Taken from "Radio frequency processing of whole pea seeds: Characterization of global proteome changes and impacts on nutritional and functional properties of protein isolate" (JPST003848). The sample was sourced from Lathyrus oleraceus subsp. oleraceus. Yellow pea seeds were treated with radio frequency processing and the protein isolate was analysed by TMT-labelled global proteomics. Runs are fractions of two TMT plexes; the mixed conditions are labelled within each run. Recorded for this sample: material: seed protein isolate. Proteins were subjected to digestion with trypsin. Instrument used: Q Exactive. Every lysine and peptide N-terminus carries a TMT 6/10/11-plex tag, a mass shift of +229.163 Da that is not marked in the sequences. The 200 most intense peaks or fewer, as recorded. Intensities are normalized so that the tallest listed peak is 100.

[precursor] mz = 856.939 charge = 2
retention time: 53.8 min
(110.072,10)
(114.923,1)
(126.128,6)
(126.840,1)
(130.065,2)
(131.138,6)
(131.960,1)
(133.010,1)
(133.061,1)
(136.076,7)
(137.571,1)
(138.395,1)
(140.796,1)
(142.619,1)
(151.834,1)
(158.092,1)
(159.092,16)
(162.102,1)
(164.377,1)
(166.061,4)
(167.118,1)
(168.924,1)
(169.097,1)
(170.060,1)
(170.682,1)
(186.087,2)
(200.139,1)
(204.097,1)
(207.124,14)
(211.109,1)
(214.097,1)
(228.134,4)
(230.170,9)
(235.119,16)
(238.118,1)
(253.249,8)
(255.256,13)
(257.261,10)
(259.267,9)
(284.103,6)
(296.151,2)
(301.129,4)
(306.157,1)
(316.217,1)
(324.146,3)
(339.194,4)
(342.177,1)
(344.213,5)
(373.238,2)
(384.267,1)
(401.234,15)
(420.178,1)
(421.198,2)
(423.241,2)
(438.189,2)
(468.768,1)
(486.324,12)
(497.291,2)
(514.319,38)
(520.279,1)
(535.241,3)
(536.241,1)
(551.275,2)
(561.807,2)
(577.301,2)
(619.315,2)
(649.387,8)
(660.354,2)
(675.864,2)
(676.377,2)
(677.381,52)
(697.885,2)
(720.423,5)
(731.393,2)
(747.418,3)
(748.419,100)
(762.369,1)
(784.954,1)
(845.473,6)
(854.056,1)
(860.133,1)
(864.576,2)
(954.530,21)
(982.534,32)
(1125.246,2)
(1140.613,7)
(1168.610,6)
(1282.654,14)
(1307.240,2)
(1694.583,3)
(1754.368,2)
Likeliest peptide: NGIYAPHWNINAN
Confidence: 99%
Chemical formula: C75[13C]4H114N21[15N]O21 | Matched intensity: 81% | Bonds covered: 11 of 12 | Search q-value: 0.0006 | Termini: one end was not made by the enzyme | Residues the ladder does not order: I10-N11
Peak assignments: 133.06 [y1], 204.10 [y2], 344.21 [b1], 401.23 [b2], 514.32 [b3], 677.38 [b4], 748.42 [b5], 845.47 [b6], 982.53 [b7], 1168.61 [b8], 1282.65 [b9], 186.09 [y2-H2O], 497.29 [b3-NH3], 660.35 [b4-NH3], 731.39 [b5-NH3], 316.22 [a1], 373.24 [a2], 486.32 [a3], 649.39 [a4], 720.42 [a5], 954.53 [a7], 1140.61 [a8], 169.10 [internal AP], 200.14 [internal NI-CO], 207.12 [internal PH-CO], 228.13 [internal NI], 235.12 [internal PH], 296.15 [internal HW-CO], 301.13 [internal WN], 306.16 [internal APH], 324.15 [internal HW], 342.18 [internal NIN], 421.20 [internal PHW], 438.19 [internal HWN], 535.24 [internal PHWN], 551.28 [internal HWNI], 762.37 [internal PHWNIN], 110.07 [Imm-H], 136.08 [Imm-Y], 159.09 [Imm-W], 230.17 [whole tag], 126.13 [reporter ion], 131.14 [reporter ion], 536.24 [internal PHWN isotope]